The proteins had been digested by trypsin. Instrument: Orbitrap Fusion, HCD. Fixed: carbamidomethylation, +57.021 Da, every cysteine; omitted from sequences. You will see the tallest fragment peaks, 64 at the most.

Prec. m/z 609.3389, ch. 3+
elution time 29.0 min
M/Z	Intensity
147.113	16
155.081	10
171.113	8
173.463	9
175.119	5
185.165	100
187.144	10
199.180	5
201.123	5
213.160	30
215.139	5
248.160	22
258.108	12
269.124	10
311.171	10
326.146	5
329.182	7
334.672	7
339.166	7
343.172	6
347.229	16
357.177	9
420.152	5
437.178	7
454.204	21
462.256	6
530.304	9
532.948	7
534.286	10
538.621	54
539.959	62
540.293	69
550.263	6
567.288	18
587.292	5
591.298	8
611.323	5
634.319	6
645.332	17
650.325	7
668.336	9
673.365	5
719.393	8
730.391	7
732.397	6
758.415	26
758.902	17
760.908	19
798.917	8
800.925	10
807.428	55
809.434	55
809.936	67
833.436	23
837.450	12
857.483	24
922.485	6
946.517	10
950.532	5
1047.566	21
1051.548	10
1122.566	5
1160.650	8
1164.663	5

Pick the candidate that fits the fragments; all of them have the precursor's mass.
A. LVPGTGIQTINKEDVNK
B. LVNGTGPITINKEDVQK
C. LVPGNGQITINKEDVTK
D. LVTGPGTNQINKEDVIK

C

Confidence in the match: high
Fragment annotation: y1 at 147.113 | a2 at 185.165 | b2 at 213.160 | y2 at 248.160 | int(PGN) at 269.124 | int(TIN-18) at 311.171 | int(PGNG) at 326.146 | int(TIN) at 329.182 | y3 at 347.229 | int(PGNGQ) at 454.204 | y4 at 462.256 | y15^3+ at 538.621 | int(PGNGQI) at 567.288 | y5 at 591.298 | y12^2+ at 673.365 | y6 at 719.393 | y13^2+ at 730.391 | y14^2+ at 758.902 | y15-17^2+ at 798.917 | y15^2+ at 807.428 | y7 at 833.436 | y8 at 946.517 | y9 at 1047.566 | y10 at 1160.650